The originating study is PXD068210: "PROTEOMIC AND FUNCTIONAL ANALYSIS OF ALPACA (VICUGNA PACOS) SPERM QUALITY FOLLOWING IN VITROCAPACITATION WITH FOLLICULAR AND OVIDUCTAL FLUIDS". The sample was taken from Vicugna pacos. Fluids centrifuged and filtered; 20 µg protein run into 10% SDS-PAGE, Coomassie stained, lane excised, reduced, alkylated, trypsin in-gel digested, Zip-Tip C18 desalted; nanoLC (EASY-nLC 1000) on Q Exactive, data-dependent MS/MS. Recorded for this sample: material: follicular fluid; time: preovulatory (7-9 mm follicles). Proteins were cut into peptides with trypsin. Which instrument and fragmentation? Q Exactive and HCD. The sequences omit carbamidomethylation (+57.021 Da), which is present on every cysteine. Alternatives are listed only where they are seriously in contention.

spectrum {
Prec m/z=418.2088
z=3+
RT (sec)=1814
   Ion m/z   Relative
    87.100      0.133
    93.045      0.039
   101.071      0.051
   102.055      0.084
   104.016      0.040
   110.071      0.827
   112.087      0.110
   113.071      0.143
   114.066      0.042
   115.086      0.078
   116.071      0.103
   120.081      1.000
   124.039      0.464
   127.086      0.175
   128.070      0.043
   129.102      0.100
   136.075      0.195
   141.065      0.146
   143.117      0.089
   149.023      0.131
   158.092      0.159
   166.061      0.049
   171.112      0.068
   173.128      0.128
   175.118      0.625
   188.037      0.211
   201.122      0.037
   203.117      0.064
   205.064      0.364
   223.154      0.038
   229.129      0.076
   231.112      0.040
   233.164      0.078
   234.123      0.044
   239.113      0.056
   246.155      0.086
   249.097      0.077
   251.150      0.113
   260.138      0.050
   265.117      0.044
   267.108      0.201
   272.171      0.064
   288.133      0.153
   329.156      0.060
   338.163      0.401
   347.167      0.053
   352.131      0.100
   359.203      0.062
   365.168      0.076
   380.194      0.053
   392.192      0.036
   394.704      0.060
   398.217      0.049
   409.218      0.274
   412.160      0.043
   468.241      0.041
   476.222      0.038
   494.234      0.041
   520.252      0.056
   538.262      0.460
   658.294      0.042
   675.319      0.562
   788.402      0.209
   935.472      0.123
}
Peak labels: 120.08 is imm(F) | 110.07 is imm(H) | 175.12 is y(1) | 675.32 is y(5) | 538.26 is y(4) | 338.16 is y(5)(2+) | 205.06 is int. GM(ox) | 409.22 is y(3) | 788.40 is y(6) | 267.11 is int. HE | 136.08 is imm(Y) | 158.09 is y(1)-NH3 | 935.47 is y(7) | 251.15 is int. LH | 112.09 is imm(R-NH3) | 352.13 is int. GM(ox)F | 143.12 is a(2) | 246.16 is y(2) | 102.06 is imm(E) | 249.10 is int. HE-H2O | 229.13 is y(2)-NH3 | 171.11 is b(2) | 394.70 is y(6)(2+) | 329.16 is y(5)-H2O(2+) | 520.25 is y(4)-H2O | 239.11 is int. HE-CO | 380.19 is int. LHE | 398.22 is int. FLH | 658.29 is y(5)-NH3 | 468.24 is y(7)(2+) | 223.15 is int. LH-CO | 392.19 is y(3)-NH3
Best hit: LGM(ox)FLHEYAR (very high)
PTMs: oxidation on M3
Molecular formula: C57H85N15O15S
Matched intensity: 69%
Cleavages seen: 8 of 9
Protein match: Albumin (ALB, A0A6I9IHM8)
Precursor neutral mass: 1251.605 Da
Specificity: one end was not made by the enzyme
Residues whose order the peaks leave open: L1-G2